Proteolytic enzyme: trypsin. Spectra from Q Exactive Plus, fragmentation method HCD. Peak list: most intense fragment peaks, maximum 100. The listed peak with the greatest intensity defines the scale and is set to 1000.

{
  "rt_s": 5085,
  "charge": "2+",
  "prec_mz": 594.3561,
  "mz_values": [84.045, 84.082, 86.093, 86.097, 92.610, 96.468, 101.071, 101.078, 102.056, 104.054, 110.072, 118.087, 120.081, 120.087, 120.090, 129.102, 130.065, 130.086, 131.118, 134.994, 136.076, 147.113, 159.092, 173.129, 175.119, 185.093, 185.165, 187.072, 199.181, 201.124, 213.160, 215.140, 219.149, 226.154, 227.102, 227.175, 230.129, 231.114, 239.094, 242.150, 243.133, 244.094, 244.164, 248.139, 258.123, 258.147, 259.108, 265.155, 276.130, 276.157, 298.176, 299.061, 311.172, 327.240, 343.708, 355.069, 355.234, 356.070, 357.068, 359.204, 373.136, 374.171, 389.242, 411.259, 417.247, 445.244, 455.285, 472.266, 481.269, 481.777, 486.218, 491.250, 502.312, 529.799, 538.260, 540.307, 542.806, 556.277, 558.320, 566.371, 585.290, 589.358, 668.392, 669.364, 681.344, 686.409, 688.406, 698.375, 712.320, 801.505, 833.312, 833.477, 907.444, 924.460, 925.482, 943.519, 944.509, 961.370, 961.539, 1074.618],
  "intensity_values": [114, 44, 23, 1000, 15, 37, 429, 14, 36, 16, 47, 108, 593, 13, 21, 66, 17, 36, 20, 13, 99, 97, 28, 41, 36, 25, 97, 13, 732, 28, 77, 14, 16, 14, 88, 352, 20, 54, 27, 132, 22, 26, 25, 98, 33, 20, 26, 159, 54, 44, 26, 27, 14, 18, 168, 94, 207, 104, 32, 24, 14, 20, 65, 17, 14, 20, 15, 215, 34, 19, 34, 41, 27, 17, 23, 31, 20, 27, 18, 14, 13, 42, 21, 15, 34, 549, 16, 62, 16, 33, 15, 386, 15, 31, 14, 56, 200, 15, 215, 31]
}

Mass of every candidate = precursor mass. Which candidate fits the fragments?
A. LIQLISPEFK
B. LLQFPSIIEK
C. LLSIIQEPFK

Pick B, LLQFPSIIEK. Number of matched b and y ions: 8 for A, 13 for B and 5 for C.

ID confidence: firm, 99%
Peak labels: 84.045 [immonium E-18], 84.082 [immonium K-17], 86.097 [immonium L/I], 101.071 [immonium Q], 102.056 [immonium E], 120.081 [immonium F], 129.102 [y(1)-18], 130.086 [y(1)-17], 147.113 [y(1)], 173.129 [int SI-28], 185.093 [int PS], 199.181 [a(2)], 201.124 [int SI], 215.140 [int IE-28], 227.175 [b(2)], 242.150 [int LQ], 243.133 [int IE], 258.147 [y(2)-18], 276.157 [y(2)], 298.176 [int PSI], 327.240 [a(3)], 343.708 [y(6)^2], 355.234 [b(3)], 389.242 [y(3)], 411.259 [int PSII], 417.247 [y(7)^2], 445.244 [int FPSI], 472.266 [y(8)-18^2], 481.269 [y(8)^2], 540.307 [int PSIIE], 589.358 [y(5)], 668.392 [y(6)-18], 669.364 [b(6)-17], 686.409 [y(6)], 833.477 [y(7)], 943.519 [y(8)-18], 944.509 [y(8)-17], 961.539 [y(8)], 1074.618 [y(9)]